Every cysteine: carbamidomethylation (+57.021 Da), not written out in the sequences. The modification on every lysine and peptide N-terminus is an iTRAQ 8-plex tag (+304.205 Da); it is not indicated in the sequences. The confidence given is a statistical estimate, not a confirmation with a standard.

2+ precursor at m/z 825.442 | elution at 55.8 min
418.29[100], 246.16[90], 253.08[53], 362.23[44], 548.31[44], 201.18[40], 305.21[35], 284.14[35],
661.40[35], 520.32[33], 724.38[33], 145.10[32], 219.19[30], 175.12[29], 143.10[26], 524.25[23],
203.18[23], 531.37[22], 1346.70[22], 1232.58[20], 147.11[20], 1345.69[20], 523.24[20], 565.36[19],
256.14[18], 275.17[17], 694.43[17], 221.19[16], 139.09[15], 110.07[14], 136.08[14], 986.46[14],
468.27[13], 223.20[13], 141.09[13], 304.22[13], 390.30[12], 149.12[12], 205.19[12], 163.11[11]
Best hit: IFVALYDYDAR
Confidence: 99%
Close rivals: none found
Modifications: only the fixed ones
Intensity explained: 30%
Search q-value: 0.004
Protein: Tyrosine-protein kinase (Src, A0A222NUJ6)
Location: 89-99
Protein's organism: Penaeus vannamei
Observed mass: 1648.869 Da
Residues the ladder does not order: A4-D7, Y8-D9
Fragment annotation: {"y1": 175.12, "y2": 246.16, "y4": 524.25, "y8": 986.46, "y10": 1232.58, "b1": 418.29, "b2": 565.36, "a1": 390.30, "immonium Y": 136.08}

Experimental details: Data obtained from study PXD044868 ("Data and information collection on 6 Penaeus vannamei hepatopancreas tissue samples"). Species of origin: Penaeus vannamei. Sample details: material: hepatopancreas; treatment: white spot syndrome virus infection; time: 12 h post infection. Digestion: trypsin. Source instrument: Q Exactive HF.